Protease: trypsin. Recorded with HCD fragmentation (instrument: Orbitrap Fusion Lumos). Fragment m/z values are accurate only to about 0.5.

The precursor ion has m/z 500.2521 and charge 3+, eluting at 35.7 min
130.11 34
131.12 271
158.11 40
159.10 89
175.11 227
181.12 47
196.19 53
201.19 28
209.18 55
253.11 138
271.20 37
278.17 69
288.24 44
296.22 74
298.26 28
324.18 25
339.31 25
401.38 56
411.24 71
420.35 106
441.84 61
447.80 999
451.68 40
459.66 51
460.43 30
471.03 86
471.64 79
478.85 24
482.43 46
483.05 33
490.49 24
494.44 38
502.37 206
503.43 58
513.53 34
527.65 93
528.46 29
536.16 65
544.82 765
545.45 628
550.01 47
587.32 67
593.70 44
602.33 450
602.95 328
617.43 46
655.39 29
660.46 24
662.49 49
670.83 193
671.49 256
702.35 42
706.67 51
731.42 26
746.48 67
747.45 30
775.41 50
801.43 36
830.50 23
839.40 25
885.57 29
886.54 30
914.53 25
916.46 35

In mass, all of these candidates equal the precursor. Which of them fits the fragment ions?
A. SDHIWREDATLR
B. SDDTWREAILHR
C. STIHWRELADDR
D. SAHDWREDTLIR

Candidate D. Matched b and y ions by option: 5 for A, 4 for B, 4 for C and 18 for D.

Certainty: 0.99
Identified fragments: 131.12 -> a2 | 175.11 -> y1 | 271.20 -> y2-NH3 | 278.17 -> b3-H2O | 288.24 -> y2 | 296.22 -> b3 | 401.38 -> y3 | 411.24 -> b4 | 447.80 -> y10^3 | 502.37 -> y4 | 503.43 -> y4+i | 544.82 -> y8^2 | 602.33 -> y9^2 | 617.43 -> y5 | 670.83 -> y10^2 | 746.48 -> y6 | 747.45 -> y6+i